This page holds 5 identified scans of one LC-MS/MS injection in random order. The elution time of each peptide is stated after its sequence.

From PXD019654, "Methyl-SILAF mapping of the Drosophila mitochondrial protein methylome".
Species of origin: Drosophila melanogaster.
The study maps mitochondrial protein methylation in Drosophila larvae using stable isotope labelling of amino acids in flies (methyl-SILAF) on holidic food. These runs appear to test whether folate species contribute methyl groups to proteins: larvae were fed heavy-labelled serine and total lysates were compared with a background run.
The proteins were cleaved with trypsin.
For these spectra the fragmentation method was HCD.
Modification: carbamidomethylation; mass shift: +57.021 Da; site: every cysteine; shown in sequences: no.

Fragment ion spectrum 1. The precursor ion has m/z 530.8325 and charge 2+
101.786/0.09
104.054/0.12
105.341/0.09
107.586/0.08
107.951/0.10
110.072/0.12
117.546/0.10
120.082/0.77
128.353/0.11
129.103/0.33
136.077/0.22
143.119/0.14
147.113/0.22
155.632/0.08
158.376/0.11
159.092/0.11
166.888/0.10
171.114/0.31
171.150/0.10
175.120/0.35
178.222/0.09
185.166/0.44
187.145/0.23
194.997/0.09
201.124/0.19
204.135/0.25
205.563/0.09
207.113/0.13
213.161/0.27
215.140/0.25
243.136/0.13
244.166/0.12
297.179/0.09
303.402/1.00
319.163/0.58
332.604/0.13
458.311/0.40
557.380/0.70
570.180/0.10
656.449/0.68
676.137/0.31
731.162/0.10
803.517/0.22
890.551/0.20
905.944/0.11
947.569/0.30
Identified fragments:
- y1, 175.120
- y4, 458.311
- y5, 557.380
- y6, 656.449
- y7, 803.517
- y8, 890.551
- y9, 947.569
- b2, 171.114
- a2, 143.119
- immonium F, 120.082
Assignment: LGSFVVALVR
P(correct): 99%
Elution time: 121.2 minutes

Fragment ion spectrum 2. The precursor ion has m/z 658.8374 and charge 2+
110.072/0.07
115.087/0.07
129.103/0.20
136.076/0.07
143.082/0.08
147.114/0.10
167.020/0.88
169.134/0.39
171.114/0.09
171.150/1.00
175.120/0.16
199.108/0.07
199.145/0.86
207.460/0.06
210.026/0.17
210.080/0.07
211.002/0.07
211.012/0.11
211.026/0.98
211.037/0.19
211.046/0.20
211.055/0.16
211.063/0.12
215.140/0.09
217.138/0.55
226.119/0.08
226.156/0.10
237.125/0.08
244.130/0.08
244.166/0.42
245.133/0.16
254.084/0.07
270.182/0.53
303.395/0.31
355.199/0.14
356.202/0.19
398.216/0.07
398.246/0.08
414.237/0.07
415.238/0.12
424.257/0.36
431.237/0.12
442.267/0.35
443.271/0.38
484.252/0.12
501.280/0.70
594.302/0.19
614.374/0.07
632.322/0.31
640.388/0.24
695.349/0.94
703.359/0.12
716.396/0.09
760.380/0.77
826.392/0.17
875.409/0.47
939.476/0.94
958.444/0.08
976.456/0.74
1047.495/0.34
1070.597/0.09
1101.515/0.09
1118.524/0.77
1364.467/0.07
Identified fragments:
- y1, 175.120
- y4, 501.280
- y5, 632.322
- y6, 703.359
- y7, 760.380
- y8, 875.409
- y9, 976.456
- y10, 1047.495
- y11, 1118.524
- b2, 199.145
- b3, 270.182
- b5, 442.267
- y4-NH3, 484.252
- y9-H2O, 958.444
- b5-H2O, 424.257
- a2, 171.150
- internal AA-CO, 115.087
- internal AA, 143.082
- internal VA, 171.114
- internal PQ, 226.119
- internal AAT, 244.130
Assignment: VVAATDGAMPQTR
P(correct): 99%
Elution time: 60.5 minutes

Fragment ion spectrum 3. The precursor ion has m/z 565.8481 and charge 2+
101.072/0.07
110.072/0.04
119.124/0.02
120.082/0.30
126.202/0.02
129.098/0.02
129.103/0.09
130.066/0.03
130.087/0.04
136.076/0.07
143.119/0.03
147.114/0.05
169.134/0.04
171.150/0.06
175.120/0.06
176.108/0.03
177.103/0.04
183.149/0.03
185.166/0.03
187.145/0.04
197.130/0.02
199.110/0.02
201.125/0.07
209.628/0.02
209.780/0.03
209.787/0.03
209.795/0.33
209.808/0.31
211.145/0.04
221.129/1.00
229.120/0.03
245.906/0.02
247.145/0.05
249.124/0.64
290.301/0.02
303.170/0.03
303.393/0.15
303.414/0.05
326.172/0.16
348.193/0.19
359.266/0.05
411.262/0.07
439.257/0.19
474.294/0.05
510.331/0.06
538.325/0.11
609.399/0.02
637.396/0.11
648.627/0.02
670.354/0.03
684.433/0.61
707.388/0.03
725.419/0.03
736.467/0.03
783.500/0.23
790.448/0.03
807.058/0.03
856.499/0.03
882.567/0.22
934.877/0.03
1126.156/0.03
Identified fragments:
- y1, 147.114
- y3, 359.266
- y4, 474.294
- y6, 684.433
- y7, 783.500
- y8, 882.567
- b2, 249.124
- b3, 348.193
- y1-H2O, 129.103
- y1-NH3, 130.087
- a2, 221.129
- internal VP-CO, 169.134
- internal PL-CO, 183.149
- internal VP, 197.130
- internal LD-CO, 201.125
- internal PL, 211.145
- internal LD, 229.120
- internal FV, 247.145
- internal PLD, 326.172
- internal PLDL, 439.257
- internal PLDLV, 538.325
- immonium F, 120.082
Assignment: TFVVPLDLVK
P(correct): 99%
Elution time: 131.0 minutes

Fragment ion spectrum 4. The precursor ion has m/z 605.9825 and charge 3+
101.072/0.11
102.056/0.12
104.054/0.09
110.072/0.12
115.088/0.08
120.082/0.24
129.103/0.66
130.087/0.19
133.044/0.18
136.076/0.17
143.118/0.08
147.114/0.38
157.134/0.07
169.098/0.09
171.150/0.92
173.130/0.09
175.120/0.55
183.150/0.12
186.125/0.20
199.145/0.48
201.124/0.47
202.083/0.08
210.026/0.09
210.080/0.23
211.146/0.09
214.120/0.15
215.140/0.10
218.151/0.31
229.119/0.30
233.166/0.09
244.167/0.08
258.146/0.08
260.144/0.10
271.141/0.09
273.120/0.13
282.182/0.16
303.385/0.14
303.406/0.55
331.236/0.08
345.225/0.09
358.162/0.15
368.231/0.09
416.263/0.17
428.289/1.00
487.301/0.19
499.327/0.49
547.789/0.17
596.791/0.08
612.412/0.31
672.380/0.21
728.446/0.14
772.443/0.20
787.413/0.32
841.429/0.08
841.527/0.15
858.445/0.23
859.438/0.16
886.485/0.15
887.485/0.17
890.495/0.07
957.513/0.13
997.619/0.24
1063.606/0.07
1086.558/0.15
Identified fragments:
- y1, 175.120
- y3, 345.225
- y4, 416.263
- y5, 487.301
- y7, 672.380
- y8, 787.413
- y9, 858.445
- y10, 957.513
- y11, 1086.558
- b2, 229.119
- b3, 358.162
- a2, 201.124
- internal AAA, 214.120
- internal QAA, 271.141
- immonium Q, 101.072
- immonium E, 102.056
- immonium M, 104.054
Assignment: VEEIMKEVAN[+0.9840]GQAAAVR
P(correct): 99%
Elution time: 81.2 minutes

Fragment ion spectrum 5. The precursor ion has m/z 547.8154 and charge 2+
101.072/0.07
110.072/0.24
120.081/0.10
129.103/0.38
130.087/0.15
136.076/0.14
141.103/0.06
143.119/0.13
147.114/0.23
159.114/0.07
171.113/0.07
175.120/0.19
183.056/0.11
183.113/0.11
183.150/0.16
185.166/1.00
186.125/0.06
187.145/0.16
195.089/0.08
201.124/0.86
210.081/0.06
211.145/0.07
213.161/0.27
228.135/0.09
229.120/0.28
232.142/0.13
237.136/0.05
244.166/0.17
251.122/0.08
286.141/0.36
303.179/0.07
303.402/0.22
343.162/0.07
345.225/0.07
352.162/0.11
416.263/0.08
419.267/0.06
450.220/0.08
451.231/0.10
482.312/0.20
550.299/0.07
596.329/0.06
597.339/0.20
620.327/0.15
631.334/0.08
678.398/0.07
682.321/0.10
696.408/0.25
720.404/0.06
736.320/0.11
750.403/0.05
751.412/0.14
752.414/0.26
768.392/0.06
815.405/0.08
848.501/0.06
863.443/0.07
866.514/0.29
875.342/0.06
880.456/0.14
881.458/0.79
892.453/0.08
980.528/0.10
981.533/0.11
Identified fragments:
- y1, 147.114
- y4, 482.312
- y5, 597.339
- y6, 696.408
- y8, 866.514
- b2, 229.120
- b3, 286.141
- y1-H2O, 129.103
- y1-NH3, 130.087
- a2, 201.124
- internal VN[+0.9840]H, 352.162
- internal VN[+0.9840]HV, 451.231
- immonium H, 110.072
Assignment: DLGLVN[+0.9840]HVVK
P(correct): 99%
Elution time: 81.0 minutes